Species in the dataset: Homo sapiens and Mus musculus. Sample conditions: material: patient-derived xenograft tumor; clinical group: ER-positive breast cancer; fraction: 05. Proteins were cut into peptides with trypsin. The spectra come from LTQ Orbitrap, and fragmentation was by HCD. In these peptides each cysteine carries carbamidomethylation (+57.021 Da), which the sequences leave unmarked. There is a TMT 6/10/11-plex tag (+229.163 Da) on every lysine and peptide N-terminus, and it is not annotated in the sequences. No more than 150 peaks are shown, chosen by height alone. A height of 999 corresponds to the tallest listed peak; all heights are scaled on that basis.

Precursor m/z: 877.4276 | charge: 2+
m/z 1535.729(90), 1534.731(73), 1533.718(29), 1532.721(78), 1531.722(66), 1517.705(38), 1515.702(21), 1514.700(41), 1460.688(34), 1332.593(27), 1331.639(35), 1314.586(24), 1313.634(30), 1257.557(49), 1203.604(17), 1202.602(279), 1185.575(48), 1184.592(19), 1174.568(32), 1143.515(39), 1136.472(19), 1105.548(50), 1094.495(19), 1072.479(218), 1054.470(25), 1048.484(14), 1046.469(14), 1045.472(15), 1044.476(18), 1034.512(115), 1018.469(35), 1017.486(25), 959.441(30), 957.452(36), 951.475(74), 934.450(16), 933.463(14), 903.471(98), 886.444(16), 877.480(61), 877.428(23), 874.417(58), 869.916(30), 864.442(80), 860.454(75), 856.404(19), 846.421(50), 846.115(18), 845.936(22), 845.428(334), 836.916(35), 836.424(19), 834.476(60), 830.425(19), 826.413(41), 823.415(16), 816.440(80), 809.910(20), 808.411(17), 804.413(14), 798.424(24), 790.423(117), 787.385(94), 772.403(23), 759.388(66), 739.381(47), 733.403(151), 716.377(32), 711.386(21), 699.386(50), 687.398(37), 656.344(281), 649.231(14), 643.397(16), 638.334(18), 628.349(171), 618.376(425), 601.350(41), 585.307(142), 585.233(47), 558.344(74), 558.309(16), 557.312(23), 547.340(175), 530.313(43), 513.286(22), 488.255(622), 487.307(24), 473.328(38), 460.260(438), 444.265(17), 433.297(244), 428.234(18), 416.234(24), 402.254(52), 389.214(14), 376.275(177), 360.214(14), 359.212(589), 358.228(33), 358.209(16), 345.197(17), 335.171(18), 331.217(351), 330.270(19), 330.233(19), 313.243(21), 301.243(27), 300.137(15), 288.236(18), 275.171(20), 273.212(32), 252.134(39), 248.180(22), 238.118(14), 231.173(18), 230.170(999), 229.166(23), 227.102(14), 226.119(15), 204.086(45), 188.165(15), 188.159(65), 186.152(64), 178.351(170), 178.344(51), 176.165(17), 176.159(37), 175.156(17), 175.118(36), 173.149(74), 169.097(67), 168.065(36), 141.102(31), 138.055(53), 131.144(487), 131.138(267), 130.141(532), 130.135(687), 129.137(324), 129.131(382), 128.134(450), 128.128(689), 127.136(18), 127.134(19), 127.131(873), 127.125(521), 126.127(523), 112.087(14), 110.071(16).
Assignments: 376.28: y1 +K; 433.30: y2 +G; 547.34: y3 +N; 618.38: y4 +A; 733.40: y5 +D; 359.21: b1 +E; 488.26: b2 +E; 585.31: b3 +P; 656.34: b4 +A; 787.39: b5 +M; 874.42: b6 +S; 1136.47: b8 +M(ox)D; 530.31: y3-NH3; 601.35: y4-NH3; 716.38: y5-NH3; 816.44: y6-CH4SO; 903.47: y7-CH4SO; 1034.51: y8-CH4SO; 1105.55: y9-CH4SO; 1202.60: y10-CH4SO; 1331.64: y11-CH4SO; 638.33: b4-H2O; 856.40: b6-H2O; 957.45: b7-CH4SO; 1072.48: b8-CH4SO; 1143.52: b9-CH4SO; 1257.56: b10-CH4SO; 1314.59: b11-CH4SO; 331.22: a1; 460.26: a2; 557.31: a3; 628.35: a4; 759.39: a5; 846.42: a6; 845.43: parent-CH4SO^2; 877.43: parent^2; 141.10: internal PA-CO; 169.10: internal PA; 227.10: internal EP; 300.14: internal PAM; 649.23: internal PAMSM(ox)D; 230.17: whole tag; 126.13: tag reporter; 127.13: tag reporter; 127.13: tag reporter; 127.13: tag reporter; 127.14: tag reporter; 128.13: tag reporter; 128.13: tag reporter; 129.13: tag reporter; 129.14: tag reporter; 130.14: tag reporter; 130.14: tag reporter; 131.14: tag reporter; 131.14: tag reporter; 231.17: whole tag isotope; 360.21: b1 isotope; 845.94: parent-CH4SO^2 isotope; 1203.60: y10-CH4SO isotope
Match: EEPAMSM(ox)DANGK (confidence 0.60) or EEPAM(ox)SMDANGK (confidence 0.40)
Precursor neutral mass: 1752.841 Da